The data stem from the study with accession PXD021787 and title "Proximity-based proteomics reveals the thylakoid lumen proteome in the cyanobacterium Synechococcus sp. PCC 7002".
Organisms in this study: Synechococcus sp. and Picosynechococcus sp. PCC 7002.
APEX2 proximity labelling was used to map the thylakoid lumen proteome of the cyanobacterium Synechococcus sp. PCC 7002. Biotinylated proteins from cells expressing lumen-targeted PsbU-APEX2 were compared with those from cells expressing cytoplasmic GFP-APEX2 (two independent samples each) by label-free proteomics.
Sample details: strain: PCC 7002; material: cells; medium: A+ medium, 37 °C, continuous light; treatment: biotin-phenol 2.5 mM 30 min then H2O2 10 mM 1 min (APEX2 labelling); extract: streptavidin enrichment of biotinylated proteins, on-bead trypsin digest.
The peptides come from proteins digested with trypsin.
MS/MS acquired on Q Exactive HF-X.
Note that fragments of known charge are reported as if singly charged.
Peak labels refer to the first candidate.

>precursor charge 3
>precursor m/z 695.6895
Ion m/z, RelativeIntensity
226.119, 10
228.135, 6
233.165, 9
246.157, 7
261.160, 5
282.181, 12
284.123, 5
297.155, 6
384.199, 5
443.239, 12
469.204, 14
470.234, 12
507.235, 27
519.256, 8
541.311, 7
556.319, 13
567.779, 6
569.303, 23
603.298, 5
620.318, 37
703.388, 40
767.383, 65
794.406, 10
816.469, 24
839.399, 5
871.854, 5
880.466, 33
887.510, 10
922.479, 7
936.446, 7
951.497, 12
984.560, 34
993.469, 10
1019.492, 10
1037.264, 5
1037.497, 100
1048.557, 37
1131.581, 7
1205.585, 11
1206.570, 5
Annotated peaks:
246.157 y2 +AR
507.235 y4 +NM[Oxidation]
620.318 y5 +L
767.383 y6 +F
384.199 y6^2+
880.466 y7 +L
951.497 y8 +A
1048.557 y9 +P
470.234 b4
569.303 b5 +V
794.406 b7 +PQ
922.479 b9 +AG
1037.497 b10 +D
519.256 b10^2+
567.779 b11^2+ +P
1205.585 b12 +A
603.298 b12^2+
556.319 y5-CH4SO
703.388 y6-CH4SO
816.469 y7-CH4SO
887.510 y8-CH4SO
984.560 y9-CH4SO
1019.492 b10-H2O
541.311 a5
226.119 internal-PQ
228.135 internal-LN
233.165 internal-LF-CO
261.160 internal-LF
282.181 internal-PAL
284.123 internal-DPA
297.155 internal-PQA
469.204 internal-PQAGD
Proposed sequence: TPDRVPQAGDPALFLNM[Oxidation]AR
Confidence: 0.99
Formula: C90H145N27O28S
Calculated monoisotopic mass: 2084.0473 Da
Mass error: -0.3 ppm
Intensity explained: 92%
Cleavages seen: 11 of 18
Order taken from the database: T1-R4, P6-Q7, A8-G9, N16-M17, A18-R19